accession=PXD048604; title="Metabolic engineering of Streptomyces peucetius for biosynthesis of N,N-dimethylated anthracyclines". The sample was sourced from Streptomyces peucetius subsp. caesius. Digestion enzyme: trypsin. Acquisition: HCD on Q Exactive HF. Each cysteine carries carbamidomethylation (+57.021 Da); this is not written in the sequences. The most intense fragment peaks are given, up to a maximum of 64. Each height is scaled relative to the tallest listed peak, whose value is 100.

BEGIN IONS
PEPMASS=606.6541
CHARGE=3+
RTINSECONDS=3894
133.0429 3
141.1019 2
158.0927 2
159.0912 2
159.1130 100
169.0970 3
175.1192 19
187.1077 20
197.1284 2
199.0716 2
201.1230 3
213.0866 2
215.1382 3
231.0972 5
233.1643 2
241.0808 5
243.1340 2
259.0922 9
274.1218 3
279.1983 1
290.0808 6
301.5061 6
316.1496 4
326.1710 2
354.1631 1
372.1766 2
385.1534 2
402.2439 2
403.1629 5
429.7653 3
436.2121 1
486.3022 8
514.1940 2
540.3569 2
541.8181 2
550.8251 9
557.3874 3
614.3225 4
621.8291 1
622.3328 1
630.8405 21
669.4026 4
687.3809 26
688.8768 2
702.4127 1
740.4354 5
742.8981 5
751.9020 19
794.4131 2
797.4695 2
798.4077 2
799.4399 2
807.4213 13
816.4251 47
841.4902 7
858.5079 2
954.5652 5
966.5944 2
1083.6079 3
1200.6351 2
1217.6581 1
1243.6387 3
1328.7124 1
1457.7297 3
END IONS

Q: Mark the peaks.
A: 133.0429 imm. C(cam) | 158.0927 y1-NH3 | 159.1130 a2 | 169.0970 b2-H2O | 175.1192 y1 | 187.1077 b2 | 197.1284 int(LT-H2O) | 215.1382 int(LT) | 231.0972 int(EE-CO) | 241.0808 int(EE-H2O) | 243.1340 int(EL) | 259.0922 int(EE) | 274.1218 int(LC) | 279.1983 y4^2+ | 290.0808 int(CE) | 316.1496 b3 | 354.1631 int(EEL-H2O) | 372.1766 int(EEL) | 385.1534 int(ELC-H2O) | 403.1629 int(ELC) | 429.7653 y7^2+ | 486.3022 y8^2+ | 540.3569 y4-NH3 | 541.8181 y9-H2O^2+ | 550.8251 y9^2+ | 557.3874 y4 | 621.8291 y10-H2O^2+ | 622.3328 y10-NH3^2+ | 630.8405 y10^2+ | 669.4026 y5-NH3 | 687.3809 y11^2+ | 740.4354 y6-NH3 | 742.8981 y12-H2O^2+ | 751.9020 y12^2+ | 807.4213 y13-H2O^2+ | 816.4251 y13^2+ | 841.4902 y7-NH3 | 858.5079 y7 | 954.5652 y8-NH3 | 1083.6079 y9-NH3 | 1243.6387 y10-NH3

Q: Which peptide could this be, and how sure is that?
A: SVEELCELTAELLRR, 99%

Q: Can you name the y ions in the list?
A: y1, y4, y7, y8, y9, y10, y11, y12 and y13.